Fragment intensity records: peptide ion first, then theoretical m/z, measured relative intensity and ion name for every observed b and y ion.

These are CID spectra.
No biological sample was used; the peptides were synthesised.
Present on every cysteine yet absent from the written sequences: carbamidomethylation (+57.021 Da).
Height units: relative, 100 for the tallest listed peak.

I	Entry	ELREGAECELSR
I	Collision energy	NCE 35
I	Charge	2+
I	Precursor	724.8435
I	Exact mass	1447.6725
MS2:
243.134  1 b2 | 262.151  1 y2 | 375.235  8 y3 | 393.193  1 b7++ | 397.179  1 y6++
399.235  3 b3 | 432.698  1 y7++ | 461.208  1 y8++ | 473.208  1 b8++ | 504.278  2 y4
525.730  1 y9++ | 528.278  4 b4 | 537.730  1 b9++ | 585.299  1 b5 | 594.272  1 b10++
603.780  5 y10++ | 656.336  3 b6 | 660.322  100 y11++ | 664.308  14 y5 | 785.379  9 b7
793.351  5 y6 | 864.388  2 y7 | 921.409  16 y8 | 945.409  3 b8 | 1050.452  13 y9
1074.452  12 b9 | 1187.536  4 b10 | 1274.568  6 b11 | 1319.637  1 y11

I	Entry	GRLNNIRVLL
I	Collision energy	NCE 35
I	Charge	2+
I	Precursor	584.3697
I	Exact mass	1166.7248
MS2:
214.130  12 b2 | 245.186  10 y2 | 327.214  3 b3 | 334.696  1 b6++ | 344.254  5 y3
364.245  1 y6++ | 412.746  100 b7++ | 421.266  2 y7++ | 441.257  11 b4 | 462.280  34 b8++
477.808  1 y8++ | 500.355  25 y4 | 518.822  92 b9++ | 555.300  31 b5 | 613.440  20 y5
668.384  14 b6 | 727.482  18 y6 | 824.485  8 b7 | 841.525  30 y7 | 923.553  1 b8
954.609  47 y8 | 1036.637  1 b9

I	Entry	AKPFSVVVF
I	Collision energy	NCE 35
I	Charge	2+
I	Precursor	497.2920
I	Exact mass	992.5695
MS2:
166.086  37 y1 | 200.139  22 b2 | 265.155  29 y2 | 266.150  4 b5++ | 297.192  1 b3
315.684  1 b6++ | 364.223  9 y3 | 365.218  9 b7++ | 414.753  34 b8++ | 444.261  5 b4
461.773  1 y8++ | 463.292  3 y4 | 531.293  4 b5 | 550.324  3 y5 | 630.361  25 b6
697.392  1 y6 | 729.429  57 b7 | 794.445  44 y7 | 828.498  100 b8 | 922.540  1 y8